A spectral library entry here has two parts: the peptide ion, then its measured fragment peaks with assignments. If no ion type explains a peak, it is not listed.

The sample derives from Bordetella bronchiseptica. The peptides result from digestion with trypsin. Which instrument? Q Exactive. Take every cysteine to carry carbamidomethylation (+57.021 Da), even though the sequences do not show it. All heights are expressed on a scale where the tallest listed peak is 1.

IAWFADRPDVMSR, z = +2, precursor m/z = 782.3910
	104.053 / 0.21 M immonium
	112.087 / 0.12 R-NH3 immonium
	120.081 / 1.00 F immonium
	157.133 / 0.24 a2
	159.091 / 0.87 W immonium
	175.119 / 0.79 y1
	185.128 / 0.16 b2
	318.148 / 0.12 internal VMS
	430.721 / 0.23 b7++
	492.259 / 0.60 y4
	704.333 / 0.20 b6
	725.847 / 0.11 y12++
	843.415 / 0.11 b7-NH3
	1029.477 / 0.24 y9-NH3
	1072.523 / 0.22 b9
	1176.539 / 0.15 y10-NH3
How sure: 99%

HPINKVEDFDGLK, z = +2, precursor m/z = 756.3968
	110.072 / 1.00 H immonium
	120.081 / 0.22 F immonium
	129.102 / 0.43 y1-H2O
	130.087 / 0.25 y1-NH3
	147.113 / 0.47 y1
	183.149 / 0.23 internal PI-CO
	211.144 / 0.09 internal PI
	235.119 / 0.85 b2
	243.146 / 0.08 internal NK
	260.196 / 0.08 y2
	263.103 / 0.04 internal DF
	317.219 / 0.40 y3
	325.188 / 0.07 internal PIN
	330.192 / 0.52 b3-H2O
	348.202 / 0.04 b3
	432.245 / 0.10 y4
	453.281 / 0.06 internal PINK
	579.314 / 0.14 y5
	687.862 / 0.06 y12++
	694.331 / 0.06 y6
	747.393 / 0.14 precursor-H2O++
	747.890 / 0.19 precursor-NH3++
	823.382 / 0.10 y7
	915.454 / 0.09 b8-H2O
	922.453 / 0.11 y8
	933.492 / 0.04 b8
	1050.542 / 0.07 y9
	1164.582 / 0.16 y10
	1177.556 / 0.07 b10-H2O
	1235.586 / 0.04 b11-NH3
	1277.661 / 0.08 y11
	1278.674 / 0.09 y11 isotope
	1374.734 / 0.09 y12
How sure: 99%

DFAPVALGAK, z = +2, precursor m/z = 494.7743
	120.081 / 0.34 F immonium
	129.102 / 0.11 y1-H2O
	130.086 / 0.04 y1-NH3
	141.101 / 0.04 internal AP-CO
	147.113 / 0.09 y1
	157.133 / 0.03 internal AL-CO
	169.097 / 0.04 internal AP
	169.133 / 0.11 internal PV-CO
	185.129 / 0.02 internal AL
	197.128 / 0.09 internal PV
	218.151 / 0.03 y2
	235.107 / 1.00 a2
	242.148 / 0.03 internal ALG
	245.093 / 0.02 b2-H2O
	263.102 / 0.32 b2
	268.164 / 0.17 internal APV
	275.171 / 0.09 y3
	313.188 / 0.02 internal ALGA
	328.210 / 0.03 y7++
	381.251 / 0.03 internal PVAL
	388.253 / 0.08 y4
	438.269 / 0.03 internal PVALG
	459.292 / 0.13 y5
	509.306 / 0.03 internal PVALGA
	558.361 / 0.07 y6
	655.414 / 0.21 y7
	726.451 / 0.08 y8
How sure: 99%

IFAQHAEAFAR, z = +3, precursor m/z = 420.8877
	101.072 / 0.17 Q immonium
	110.072 / 0.64 H immonium
	112.088 / 0.09 R-NH3 immonium
	120.081 / 1.00 F immonium
	158.092 / 0.14 y1-NH3
	175.119 / 0.34 y1
	233.164 / 0.08 a2
	464.265 / 0.08 y4
	593.304 / 0.19 y5
	664.340 / 0.30 y6
	801.398 / 0.13 y7
How sure: 99%